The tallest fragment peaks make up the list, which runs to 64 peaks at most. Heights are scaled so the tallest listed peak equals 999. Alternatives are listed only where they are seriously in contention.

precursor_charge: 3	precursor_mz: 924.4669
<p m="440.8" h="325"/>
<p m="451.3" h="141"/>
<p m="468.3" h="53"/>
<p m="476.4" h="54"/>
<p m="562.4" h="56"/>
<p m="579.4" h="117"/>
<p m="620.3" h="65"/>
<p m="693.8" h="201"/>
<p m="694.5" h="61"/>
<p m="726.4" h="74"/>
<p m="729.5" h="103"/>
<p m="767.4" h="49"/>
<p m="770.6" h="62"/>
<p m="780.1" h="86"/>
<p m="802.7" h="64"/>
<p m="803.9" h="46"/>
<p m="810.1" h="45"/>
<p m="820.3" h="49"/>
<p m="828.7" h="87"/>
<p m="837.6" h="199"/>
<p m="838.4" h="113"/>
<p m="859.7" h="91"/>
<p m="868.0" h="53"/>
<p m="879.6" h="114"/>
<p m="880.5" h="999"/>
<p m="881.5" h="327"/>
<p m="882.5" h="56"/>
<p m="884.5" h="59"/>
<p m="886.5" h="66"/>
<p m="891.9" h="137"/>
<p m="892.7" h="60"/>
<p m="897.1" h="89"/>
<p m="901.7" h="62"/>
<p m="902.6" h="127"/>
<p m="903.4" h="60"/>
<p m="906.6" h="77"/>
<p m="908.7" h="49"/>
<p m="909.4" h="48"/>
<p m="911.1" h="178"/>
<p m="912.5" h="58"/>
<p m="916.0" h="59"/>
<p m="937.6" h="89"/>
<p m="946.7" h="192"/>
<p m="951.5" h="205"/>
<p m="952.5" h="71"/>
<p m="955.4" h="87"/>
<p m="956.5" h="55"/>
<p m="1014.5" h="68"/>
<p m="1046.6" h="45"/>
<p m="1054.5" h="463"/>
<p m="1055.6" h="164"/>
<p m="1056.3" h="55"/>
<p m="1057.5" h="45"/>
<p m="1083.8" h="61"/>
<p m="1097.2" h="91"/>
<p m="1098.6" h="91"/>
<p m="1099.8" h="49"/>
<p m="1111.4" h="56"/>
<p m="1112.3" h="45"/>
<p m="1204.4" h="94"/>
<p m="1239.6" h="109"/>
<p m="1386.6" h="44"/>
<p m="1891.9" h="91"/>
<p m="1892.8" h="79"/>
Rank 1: (+304.21)-YAAC(+57.02)NAVGQM(+15.99)ATDFAPGFQK(+304.21)
Chance of being right: 0.99
Precursor mass error: +3.1 ppm; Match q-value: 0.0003; Observed mass: 2770.379 Da
Peak assignments: 440.8 -> y5(2+), 451.3 -> y1, 468.3 -> b1, 476.4 -> y6(2+), 562.4 -> y2-17, 579.4 -> y2, 620.3 -> b9(2+), 693.8 -> b10(2+) or y10(2+), 726.4 -> y3, 729.5 -> b11(2+), 767.4 -> y11(2+), 780.1 -> b12(2+), 837.6 -> b13(2+), 859.7 -> y13(2+), 880.5 -> y5, 881.5 -> y5 isotope, 884.5 -> b5, 911.1 -> b14(2+), 937.6 -> b15-18(2+), 946.7 -> b15(2+), 951.5 -> y6, 952.5 -> y6 isotope, 955.4 -> b6, 956.5 -> b6 isotope, 1014.5 -> b17-18(2+), 1054.5 -> b7, 1055.6 -> b7 isotope, 1097.2 -> b18(2+), 1098.6 -> y7, 1099.8 -> y7 isotope, 1111.4 -> b8, 1112.3 -> b8 isotope, 1239.6 -> b9, 1386.6 -> b10, 1891.9 -> b15, 1892.8 -> b15 isotope

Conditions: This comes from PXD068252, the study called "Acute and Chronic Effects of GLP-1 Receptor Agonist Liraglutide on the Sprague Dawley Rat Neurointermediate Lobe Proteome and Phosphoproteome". Origin (species): Rattus norvegicus. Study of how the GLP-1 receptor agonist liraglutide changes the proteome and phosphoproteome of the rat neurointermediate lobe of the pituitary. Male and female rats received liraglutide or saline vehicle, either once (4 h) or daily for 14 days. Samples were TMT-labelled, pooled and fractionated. Trypsin digestion, TMTpro 16-plex labelling, high pH reversed-phase fractionation (20 fractions), optional TiO2/FeNTA phosphopeptide enrichment, nano-LC-MS/MS on Orbitrap Fusion Lumos. Conditions of this sample: material: neurointermediate lobe of pituitary; strain: Sprague Dawley; fraction: 12. Peptides were generated by digestion with trypsin. Peptides were fragmented with CID and the spectra were recorded on Orbitrap Fusion Lumos. Fragment tolerance: 0.5 m/z.